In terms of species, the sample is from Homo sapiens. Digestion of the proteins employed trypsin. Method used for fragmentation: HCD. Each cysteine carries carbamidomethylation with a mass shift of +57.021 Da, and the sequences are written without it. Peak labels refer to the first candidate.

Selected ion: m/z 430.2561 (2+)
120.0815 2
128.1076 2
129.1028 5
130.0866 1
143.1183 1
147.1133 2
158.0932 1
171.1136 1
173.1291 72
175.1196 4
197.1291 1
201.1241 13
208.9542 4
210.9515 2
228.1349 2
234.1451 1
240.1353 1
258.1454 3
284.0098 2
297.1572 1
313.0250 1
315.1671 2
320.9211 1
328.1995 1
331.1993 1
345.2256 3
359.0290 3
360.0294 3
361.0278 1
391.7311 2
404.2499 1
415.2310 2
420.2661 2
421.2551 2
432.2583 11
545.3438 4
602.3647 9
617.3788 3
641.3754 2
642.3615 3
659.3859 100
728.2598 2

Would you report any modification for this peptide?
No reportable modification.

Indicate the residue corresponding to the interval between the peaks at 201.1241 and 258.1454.
Between the peaks lies a gap of 57.0213, matching glycine (G), for which the residue mass is 57.0215.

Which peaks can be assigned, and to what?
ion	m/z
y1	175.12
y3	345.23
y4	432.26
y5	545.34
y6	602.36
y7	659.39
b2	201.12
b3	258.15
b4	315.17
y1-NH3	158.09
y3-NH3	328.20
y4-NH3	415.23
y7-H2O	641.38
y7-NH3	642.36
b3-H2O	240.14
b4-H2O	297.16
a2	173.13
internal LG-CO	143.12
internal LG	171.11
internal LGG	228.13

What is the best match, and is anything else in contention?
SLGGLSGIR [very high]

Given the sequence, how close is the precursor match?
Calculation gives m/z 430.2534, hence an error of +6.2 ppm.

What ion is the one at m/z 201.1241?
Peak m/z 201.1241 -> b2: the first 2 residues (SL), charge 1+.

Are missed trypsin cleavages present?
None.

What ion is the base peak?
The signal at m/z 659.3859 corresponds to y7, namely the last 7 residues (GGLSGIR), charge 1+.